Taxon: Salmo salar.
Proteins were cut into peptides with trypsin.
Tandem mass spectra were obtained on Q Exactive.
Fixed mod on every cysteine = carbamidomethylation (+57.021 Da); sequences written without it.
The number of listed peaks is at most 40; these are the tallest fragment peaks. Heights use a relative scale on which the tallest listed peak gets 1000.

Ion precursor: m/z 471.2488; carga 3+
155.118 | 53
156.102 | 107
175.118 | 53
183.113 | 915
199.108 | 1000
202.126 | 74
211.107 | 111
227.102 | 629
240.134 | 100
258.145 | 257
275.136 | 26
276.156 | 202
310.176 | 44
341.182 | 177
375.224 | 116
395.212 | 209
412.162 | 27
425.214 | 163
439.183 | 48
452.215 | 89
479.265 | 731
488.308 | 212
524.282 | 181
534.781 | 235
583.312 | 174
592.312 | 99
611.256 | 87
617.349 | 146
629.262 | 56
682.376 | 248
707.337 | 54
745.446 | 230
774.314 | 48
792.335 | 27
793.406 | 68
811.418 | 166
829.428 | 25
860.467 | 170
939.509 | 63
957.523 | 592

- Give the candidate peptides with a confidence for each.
  EVPEPDKELVEK
Confidence: secure

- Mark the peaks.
  * 199.11 = int PE-CO
* 211.11 = b_2-H2O
* 227.10 = int PE
* 258.15 = y_2-H2O
* 276.16 = y_2
* 341.18 = int PDK
* 375.22 = y_3
* 395.21 = y_10^3+
* 439.18 = int PEPD
* 479.27 = y_8^2+
* 488.31 = y_4
* 534.78 = y_9-H2O^2+
* 583.31 = y_10-H2O^2+
* 592.31 = y_10^2+
* 617.35 = y_5
* 682.38 = int PDKELV
* 745.45 = y_6
* 860.47 = y_7
* 939.51 = y_8-H2O
* 957.52 = y_8